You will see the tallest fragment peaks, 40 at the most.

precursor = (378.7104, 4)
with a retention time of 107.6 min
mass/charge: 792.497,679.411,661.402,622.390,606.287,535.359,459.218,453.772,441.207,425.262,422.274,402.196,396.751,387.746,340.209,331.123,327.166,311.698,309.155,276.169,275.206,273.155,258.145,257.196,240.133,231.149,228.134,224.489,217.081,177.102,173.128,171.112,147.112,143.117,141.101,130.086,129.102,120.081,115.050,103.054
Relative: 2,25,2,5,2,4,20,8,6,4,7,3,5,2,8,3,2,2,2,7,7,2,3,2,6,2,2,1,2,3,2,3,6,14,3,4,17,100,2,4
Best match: KSEGGFGGLGSLFKK
Probability correct: 0.98
Calculated mass: 1510.8144 Da
Backbone bonds with an ion: 11 of 14
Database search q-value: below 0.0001
Residues whose order the peaks leave open: K1-G4
Peak labels:
int. GG	115.050
imm F	120.081
y1-H2O	129.102
y1-NH3	130.086
int. GL-CO	143.117
y1	147.112
int. GL	171.112
int. SE	217.081
int. GGL	228.134
int. LGS-H2O	240.133
y2-H2O	257.196
int. LGS	258.145
y2	275.206
int. FK	276.169
y5²⁺	311.698
b3-H2O	327.166
int. SEGG	331.123
y6²⁺	340.209
y7-H2O²⁺	387.746
y7²⁺	396.751
b4	402.196
y3	422.274
y8²⁺	425.262
b5-H2O	441.207
y9²⁺	453.772
b5	459.218
y4	535.359
b6	606.287
y5	622.390
y6-H2O	661.402
y6	679.411
y7	792.497

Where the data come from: The sample: organism: Arabidopsis thaliana; strain: Col-0; material: purified chloroplasts from rosette leaves; time: about 9 weeks after sowing; medium: potting mix, short day (10 h light); extract: PreOmics iST lysis, S-trap tryptic digest. Protease: trypsin. Fragmentation was carried out by HCD, with Q Exactive HF as the instrument.